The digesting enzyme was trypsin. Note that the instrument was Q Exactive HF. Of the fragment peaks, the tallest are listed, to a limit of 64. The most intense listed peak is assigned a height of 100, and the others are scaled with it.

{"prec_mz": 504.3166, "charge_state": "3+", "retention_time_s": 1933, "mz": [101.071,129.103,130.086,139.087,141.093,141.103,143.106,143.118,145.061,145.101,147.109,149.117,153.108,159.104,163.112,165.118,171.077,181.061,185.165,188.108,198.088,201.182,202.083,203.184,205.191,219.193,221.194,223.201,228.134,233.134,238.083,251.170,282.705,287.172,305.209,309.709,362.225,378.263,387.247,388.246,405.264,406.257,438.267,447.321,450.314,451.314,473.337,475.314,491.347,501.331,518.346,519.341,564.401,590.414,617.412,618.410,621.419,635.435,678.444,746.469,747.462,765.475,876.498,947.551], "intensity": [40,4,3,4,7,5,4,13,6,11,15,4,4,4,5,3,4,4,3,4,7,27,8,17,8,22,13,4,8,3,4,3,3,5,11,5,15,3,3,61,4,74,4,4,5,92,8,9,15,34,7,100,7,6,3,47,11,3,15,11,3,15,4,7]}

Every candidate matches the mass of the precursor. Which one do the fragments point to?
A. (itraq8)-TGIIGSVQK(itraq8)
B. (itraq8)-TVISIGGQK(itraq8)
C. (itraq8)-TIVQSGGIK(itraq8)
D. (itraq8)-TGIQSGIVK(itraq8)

C, which is (itraq8)-TIVQSGGIK(itraq8).

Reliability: 0.99
Assignments: 101.071 -> imm Q, 145.061 -> internal SG, 202.083 -> internal SGG, 228.134 -> internal VQ, 282.705 -> y2^2+, 305.209 -> cleaved tag, 378.263 -> a1, 406.257 -> b1, 438.267 -> y6-18^2+, 451.314 -> y1, 491.347 -> a2, 501.331 -> b2-18, 519.341 -> b2, 564.401 -> y2, 590.414 -> a3, 618.410 -> b3, 621.419 -> y3, 678.444 -> y4, 746.469 -> b4, 747.462 -> y5-18, 765.475 -> y5, 876.498 -> y6-17, 947.551 -> b7